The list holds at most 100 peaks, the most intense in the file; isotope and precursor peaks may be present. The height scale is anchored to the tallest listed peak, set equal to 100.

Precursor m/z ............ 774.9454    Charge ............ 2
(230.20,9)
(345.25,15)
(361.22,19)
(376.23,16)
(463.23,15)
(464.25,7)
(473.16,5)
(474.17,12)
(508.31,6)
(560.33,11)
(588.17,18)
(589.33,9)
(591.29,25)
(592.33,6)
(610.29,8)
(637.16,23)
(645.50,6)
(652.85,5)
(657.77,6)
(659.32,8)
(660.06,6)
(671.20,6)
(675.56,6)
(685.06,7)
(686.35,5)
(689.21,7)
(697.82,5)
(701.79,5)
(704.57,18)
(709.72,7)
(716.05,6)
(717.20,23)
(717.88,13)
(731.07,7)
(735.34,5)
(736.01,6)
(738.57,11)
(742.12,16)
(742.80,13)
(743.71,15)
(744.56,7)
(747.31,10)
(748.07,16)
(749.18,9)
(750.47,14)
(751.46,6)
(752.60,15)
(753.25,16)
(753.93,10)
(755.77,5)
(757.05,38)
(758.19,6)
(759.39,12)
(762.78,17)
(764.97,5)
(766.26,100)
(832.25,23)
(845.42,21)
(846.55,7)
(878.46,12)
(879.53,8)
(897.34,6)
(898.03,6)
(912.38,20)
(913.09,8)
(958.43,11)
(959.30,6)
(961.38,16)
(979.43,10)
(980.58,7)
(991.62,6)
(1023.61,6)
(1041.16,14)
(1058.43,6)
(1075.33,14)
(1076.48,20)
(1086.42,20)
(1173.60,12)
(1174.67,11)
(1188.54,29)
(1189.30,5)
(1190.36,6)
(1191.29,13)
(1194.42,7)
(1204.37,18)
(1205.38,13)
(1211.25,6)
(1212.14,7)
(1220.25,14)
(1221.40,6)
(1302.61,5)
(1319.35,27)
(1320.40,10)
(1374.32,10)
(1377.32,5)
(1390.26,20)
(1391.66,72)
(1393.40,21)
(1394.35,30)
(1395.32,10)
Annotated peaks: 376.23 [y1], 463.23 [y2], 591.29 [y3], 832.25 [y5], 961.38 [y6], 1075.33 [y7], 1188.54 [y8], 361.22 [b1], 474.17 [b2], 588.17 [b3], 717.20 [b4], 845.42 [b5], 958.43 [b6], 1086.42 [b7], 1173.60 [b8], 686.35 [y4-18], 560.33 [a3], 689.21 [a4], 766.26 [precursor-18(2+)], 589.33 [b3 isotope], 592.33 [y3 isotope], 846.55 [b5 isotope], 959.30 [b6 isotope], 1174.67 [b8 isotope]
Call: [+229.1629]-MLNEQLQSK[+229.1629] (confidence 0.99)
Modified residues: a TMT 6/10/11-plex tag on the N-terminus and a TMT 6/10/11-plex tag on K9 | Formula: C61[13C]8H119N15[15N]2O20S | Error: +1.0 ppm | From protein: 5-azacytidine-induced protein 2 (Azi2, Q9QYP6) | Protein positions: 124-132

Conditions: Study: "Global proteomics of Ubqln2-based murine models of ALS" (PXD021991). The study's record names Homo sapiens and Mus musculus. Experimental condition: material: hippocampus; tmt channels: Ubqln2 knockout and wild type littermates mixed; method: TMT10-plex SPS-MS3, Orbitrap Fusion; fraction: 11. The protease used was trypsin. The data were collected using CID fragmentation. Fragment m/z values are accurate only to about 0.5.